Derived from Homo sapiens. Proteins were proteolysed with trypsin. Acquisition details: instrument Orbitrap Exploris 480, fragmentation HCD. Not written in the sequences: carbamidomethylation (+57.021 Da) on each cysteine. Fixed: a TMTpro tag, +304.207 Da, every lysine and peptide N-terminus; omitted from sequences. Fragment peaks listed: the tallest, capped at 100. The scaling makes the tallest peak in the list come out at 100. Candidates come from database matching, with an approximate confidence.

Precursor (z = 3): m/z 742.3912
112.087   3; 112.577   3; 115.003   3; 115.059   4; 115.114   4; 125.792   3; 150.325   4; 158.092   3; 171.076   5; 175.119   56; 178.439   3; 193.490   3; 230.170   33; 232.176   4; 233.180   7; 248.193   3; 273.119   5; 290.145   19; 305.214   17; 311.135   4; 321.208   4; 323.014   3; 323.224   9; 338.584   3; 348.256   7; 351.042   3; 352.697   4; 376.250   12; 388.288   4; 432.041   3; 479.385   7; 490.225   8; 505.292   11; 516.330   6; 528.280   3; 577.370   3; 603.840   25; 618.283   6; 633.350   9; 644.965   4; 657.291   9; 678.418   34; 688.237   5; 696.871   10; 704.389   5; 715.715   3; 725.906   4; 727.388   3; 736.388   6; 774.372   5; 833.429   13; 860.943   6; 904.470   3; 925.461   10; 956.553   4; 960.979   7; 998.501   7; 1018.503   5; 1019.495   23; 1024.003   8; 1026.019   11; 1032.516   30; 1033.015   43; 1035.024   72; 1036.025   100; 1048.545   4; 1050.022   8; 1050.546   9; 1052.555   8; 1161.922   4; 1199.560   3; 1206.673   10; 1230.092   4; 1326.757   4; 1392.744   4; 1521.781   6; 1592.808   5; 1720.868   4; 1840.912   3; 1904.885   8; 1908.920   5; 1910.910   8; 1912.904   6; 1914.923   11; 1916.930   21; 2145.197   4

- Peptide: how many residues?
  Its length is 14 residues.

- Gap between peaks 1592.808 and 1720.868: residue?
  The spacing of 128.060 matches glutamine (Q), whose residue mass is 128.059.

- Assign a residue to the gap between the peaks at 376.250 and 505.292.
  A difference of 129.042 is observed; it matches glutamate (E), residue mass 129.043.

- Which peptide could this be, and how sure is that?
  AEQAEAEQKQAEER (0.99)

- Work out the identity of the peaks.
  y1 = 175.119; y9 = 1392.744; y9 2+ = 696.871; y10 = 1521.781; y11 = 1592.808; y12 = 1720.868; y12 2+ = 860.943; y13 2+ = 925.461; b1 = 376.250; b2 = 505.292; b3 = 633.350; b4 = 704.389; b5 = 833.429; b6 = 904.470; b13 2+ = 1026.019; y1-NH3 = 158.092; a1 = 348.256; precursor-H2O 3+ = 736.388; imm(R-NH3) = 112.087; intact tag = 305.214

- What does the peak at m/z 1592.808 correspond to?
  Peak m/z 1592.808 -> y11: the last 11 residues (AEAEQKQAEER), charge 1+.

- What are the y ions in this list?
  y1, y9, y10, y11, y12 and y13.